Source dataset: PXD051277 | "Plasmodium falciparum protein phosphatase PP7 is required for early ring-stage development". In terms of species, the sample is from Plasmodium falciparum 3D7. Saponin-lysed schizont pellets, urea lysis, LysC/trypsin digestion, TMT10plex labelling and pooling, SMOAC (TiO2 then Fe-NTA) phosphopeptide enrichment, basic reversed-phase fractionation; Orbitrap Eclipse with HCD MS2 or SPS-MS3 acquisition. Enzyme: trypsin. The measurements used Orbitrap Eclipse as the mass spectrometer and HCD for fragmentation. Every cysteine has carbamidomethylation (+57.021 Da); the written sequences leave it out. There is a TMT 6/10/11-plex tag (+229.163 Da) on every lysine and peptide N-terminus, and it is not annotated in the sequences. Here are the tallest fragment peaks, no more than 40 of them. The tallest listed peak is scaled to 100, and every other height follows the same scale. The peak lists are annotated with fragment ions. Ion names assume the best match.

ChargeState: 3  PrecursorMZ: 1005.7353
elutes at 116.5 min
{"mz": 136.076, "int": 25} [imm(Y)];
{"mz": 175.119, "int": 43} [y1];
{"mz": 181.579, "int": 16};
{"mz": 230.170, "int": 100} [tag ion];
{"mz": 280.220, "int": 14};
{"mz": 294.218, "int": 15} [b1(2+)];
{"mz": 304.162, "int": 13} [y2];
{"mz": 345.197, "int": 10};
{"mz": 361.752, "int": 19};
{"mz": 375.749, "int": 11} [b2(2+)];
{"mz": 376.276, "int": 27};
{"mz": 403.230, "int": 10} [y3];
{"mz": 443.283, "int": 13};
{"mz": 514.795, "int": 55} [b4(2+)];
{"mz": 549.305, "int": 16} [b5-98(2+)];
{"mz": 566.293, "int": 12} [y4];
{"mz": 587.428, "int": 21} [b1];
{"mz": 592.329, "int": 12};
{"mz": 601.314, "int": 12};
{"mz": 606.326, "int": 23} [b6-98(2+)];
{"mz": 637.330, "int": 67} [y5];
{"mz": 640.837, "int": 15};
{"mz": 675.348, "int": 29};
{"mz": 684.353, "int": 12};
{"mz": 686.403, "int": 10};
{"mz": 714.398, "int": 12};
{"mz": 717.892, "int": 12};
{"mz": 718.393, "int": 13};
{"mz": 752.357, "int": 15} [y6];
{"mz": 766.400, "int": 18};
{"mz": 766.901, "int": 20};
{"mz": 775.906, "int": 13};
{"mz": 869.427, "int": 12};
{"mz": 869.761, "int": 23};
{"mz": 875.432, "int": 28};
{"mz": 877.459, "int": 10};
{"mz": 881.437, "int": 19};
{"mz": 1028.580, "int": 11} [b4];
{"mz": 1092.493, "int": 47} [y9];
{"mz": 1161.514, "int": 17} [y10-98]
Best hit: KYYDS[Phospho]NS[Phospho]S[Phospho]IS[Phospho]PNEDAYVER
Certainty: firm, 99%
Calculated mass: 3014.1832 Da
Explained intensity: 58%
Backbone bonds with an ion: 10 of 18
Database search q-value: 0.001
From protein: Ubiquitin-like protein, putative (PF3D7_0922100, Q8I2T2)
Position in protein: 507-525
Precursor neutral mass: 3014.184 Da
Stretches of unproven order: Y3-D4, S5-S10, P11-E13